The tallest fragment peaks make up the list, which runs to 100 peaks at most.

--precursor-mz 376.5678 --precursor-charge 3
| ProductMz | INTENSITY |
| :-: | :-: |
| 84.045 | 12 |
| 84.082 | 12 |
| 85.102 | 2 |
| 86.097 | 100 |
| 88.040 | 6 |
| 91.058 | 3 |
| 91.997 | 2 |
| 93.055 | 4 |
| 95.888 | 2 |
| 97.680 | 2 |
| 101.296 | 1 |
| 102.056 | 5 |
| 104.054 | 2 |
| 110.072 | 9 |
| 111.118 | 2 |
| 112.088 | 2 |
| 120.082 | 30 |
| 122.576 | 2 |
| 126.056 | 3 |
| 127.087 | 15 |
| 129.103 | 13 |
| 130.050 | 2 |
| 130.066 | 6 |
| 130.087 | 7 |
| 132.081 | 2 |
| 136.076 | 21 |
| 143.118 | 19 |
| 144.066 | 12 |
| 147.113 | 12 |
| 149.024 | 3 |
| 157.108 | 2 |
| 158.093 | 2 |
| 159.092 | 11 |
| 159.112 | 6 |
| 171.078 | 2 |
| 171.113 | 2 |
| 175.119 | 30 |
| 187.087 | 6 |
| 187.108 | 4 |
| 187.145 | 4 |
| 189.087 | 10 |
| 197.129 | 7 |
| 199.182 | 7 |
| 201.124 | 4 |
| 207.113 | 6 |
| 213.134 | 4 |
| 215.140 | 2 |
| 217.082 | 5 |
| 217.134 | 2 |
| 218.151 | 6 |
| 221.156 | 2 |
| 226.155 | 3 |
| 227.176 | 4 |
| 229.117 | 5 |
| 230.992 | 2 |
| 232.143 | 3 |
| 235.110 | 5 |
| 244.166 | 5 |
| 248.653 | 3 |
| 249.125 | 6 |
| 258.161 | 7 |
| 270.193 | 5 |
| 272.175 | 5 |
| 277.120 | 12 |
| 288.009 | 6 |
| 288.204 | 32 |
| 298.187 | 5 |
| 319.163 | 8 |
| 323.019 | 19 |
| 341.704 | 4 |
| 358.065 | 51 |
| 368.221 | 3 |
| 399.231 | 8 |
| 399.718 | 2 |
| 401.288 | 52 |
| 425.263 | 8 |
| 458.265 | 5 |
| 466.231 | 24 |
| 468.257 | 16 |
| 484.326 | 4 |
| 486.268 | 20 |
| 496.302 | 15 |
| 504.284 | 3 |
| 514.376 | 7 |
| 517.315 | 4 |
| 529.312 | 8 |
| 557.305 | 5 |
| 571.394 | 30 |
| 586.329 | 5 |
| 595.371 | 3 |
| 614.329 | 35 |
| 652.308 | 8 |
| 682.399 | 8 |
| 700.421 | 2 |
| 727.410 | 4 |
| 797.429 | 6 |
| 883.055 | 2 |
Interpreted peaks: 175.119 -> y1 +R, 288.204 -> y2 +L, 401.288 -> y3 +I, 514.376 -> y4 +L, 571.394 -> y5 +G, 270.193 -> b2 +RL, 399.231 -> b3 +E, 486.268 -> b4 +S, 557.305 -> b5 +A, 614.329 -> b6 +G, 727.410 -> b7 +L, 157.108 -> y1-H2O, 158.093 -> y1-NH3, 127.087 -> b2-NH3^2+, 468.257 -> b4-H2O, 529.312 -> a5, 586.329 -> a6, 84.045 -> imm. E-H2O, 86.097 -> imm. L/I, 102.056 -> imm. E, 112.088 -> imm. R-NH3
Likeliest peptide: RLESAGLILR
Confidence: confident
Mods: none | Elemental formula: C49H90N16O14 | Calculated mass: 1126.6822 Da | Intensity explained: 43% | From protein: MarR family transcriptional regulator (HWQ14_01615, A0A7H8UCL3) | Position in protein: 81-90 | Protein's organism: Enterobacter cloacae | Order not shown by the fragments: R1-L2

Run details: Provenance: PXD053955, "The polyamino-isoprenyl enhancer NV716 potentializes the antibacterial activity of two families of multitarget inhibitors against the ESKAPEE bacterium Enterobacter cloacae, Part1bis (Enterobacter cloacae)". The sample comes from Enterobacter cloacae. Experimental condition: strain: ATCC 23355; material: cell lysate; extract: streptavidin enrichment of click-labelled proteins. Peptides were produced with trypsin as the protease. Note that the instrument was Q Exactive Plus. Multiply charged fragments may be listed at their singly charged m/z, since the data were charge-deconvoluted.